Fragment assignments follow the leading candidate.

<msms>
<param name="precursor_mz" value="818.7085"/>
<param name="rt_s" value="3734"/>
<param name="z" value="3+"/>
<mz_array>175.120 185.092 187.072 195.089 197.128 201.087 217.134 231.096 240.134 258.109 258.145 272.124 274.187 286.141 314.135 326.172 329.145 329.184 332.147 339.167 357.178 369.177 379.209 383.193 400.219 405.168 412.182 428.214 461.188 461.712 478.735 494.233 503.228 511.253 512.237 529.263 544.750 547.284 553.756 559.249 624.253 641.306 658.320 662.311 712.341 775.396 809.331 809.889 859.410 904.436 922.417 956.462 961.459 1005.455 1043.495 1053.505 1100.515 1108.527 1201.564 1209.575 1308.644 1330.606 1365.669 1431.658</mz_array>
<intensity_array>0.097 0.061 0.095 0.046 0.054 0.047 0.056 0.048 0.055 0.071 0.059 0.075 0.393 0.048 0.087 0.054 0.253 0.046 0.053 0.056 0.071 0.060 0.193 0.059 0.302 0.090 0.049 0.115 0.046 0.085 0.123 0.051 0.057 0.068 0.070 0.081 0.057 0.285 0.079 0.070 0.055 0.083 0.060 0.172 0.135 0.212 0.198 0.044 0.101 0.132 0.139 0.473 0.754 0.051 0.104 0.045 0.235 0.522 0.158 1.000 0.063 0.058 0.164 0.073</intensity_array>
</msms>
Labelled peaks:
- 175.120: y1
- 195.089: b2
- 231.096: b4++
- 314.135: b3-H2O
- 332.147: b3
- 379.209: y3
- 400.219: int. GQIT
- 405.168: b7++
- 461.188: b4
- 461.712: b8++
- 478.735: y8++
- 494.233: y4
- 503.228: b9-H2O++
- 512.237: b9++
- 553.756: b10-H2O++
- 624.253: b5
- 641.306: y5
- 712.341: y6
- 809.331: b7
- 859.410: y7
- 922.417: b8
- 956.462: y8
- 1005.455: b9-H2O
- 1043.495: y9
- 1100.515: y10
- 1201.564: y11
- 1330.606: y12
- 1431.658: y13
Proposed sequence: GHHEYGQITTETGSPFAFDGFR (prob. 0.99)
Molecular formula: C110H152N30O35
Calculated mass: 2453.1036 Da
Precursor error: +0.0 ppm
Source protein: Uncharacterized protein (Esi_0176_0024, D8LGR0)
Protein positions: 15-36
Taxon: Ectocarpus siliculosus
Order not fixed by the main ion series: G1-H2, G6-Q7, G20-F21

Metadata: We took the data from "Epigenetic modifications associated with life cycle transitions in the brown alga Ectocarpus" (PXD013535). The sample is from Ectocarpus siliculosus. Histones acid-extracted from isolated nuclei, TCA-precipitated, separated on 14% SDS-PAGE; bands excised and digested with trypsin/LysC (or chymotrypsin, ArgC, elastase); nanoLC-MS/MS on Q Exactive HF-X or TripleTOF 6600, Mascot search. Recorded for this sample: strain: Ec32; material: histones from isolated nuclei; extract: acid-extracted histones, SDS-PAGE gel band, protease digest. The protein sample was treated with trypsin for digestion. Instrument and fragmentation method: Q Exactive HF-X, HCD.